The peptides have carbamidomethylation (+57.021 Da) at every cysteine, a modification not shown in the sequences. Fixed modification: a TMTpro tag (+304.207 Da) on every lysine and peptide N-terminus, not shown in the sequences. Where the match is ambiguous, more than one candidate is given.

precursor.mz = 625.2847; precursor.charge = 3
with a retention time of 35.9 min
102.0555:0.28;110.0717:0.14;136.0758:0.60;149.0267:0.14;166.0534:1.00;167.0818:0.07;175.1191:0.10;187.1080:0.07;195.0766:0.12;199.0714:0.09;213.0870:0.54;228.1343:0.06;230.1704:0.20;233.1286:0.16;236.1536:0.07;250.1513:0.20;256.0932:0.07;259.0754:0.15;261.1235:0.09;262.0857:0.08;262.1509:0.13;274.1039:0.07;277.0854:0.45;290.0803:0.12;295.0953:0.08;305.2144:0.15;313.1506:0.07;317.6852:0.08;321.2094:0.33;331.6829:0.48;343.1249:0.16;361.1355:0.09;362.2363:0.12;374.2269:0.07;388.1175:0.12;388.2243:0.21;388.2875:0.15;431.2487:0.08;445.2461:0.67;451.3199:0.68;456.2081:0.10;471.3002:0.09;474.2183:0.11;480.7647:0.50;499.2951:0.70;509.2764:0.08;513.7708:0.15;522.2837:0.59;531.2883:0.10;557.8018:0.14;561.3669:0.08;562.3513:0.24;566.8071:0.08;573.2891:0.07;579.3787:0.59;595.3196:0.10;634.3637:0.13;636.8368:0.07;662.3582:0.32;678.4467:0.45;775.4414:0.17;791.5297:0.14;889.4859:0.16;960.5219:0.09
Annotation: 102.0555 E immonium; 110.0717 H immonium; 136.0758 Y immonium; 166.0534 y1+; 228.1343 int(LN); 250.1513 b2++; 262.0857 int(TC); 277.0854 y2-H2O+; 290.0803 int(CE); 295.0953 y2+; 305.2144 tag ion; 331.6829 b3++; 362.2363 b1+; 388.2243 b4++; 445.2461 b5++; 471.3002 a2+; 480.7647 b6++; 499.2951 b2+; 522.2837 b7-H2O++; 531.2883 b7++; 557.8018 b8-H2O++; 566.8071 b8++; 595.3196 b9++; 634.3637 a3+; 636.8368 b10-H2O++; 662.3582 b3+; 775.4414 b4+; 889.4859 b5+; 960.5219 b6+
Peptide: GHYLNATAGTCEEM[Oxidation]
Confidence: 99%
Molecular formula: C71[13C]7H121N19[15N]2O28S2
Monoisotopic mass: 1872.8307 Da
Explained intensity: 57%
Precursor neutral mass: 1872.832 Da
Termini: one end was not made by the enzyme
Order taken from the database: T10-E12

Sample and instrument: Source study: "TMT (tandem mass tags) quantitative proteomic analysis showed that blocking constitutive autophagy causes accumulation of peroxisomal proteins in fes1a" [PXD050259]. The sample under study is from Arabidopsis thaliana. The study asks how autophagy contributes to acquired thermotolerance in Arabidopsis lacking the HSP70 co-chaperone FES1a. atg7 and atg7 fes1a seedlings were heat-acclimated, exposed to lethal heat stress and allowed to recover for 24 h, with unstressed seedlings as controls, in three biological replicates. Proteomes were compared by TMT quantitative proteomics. Sample details: material: seedlings; medium: MS solid medium. Protein digestion was performed with trypsin. The mass spectrometer used was Q Exactive HF, with HCD as the fragmentation method.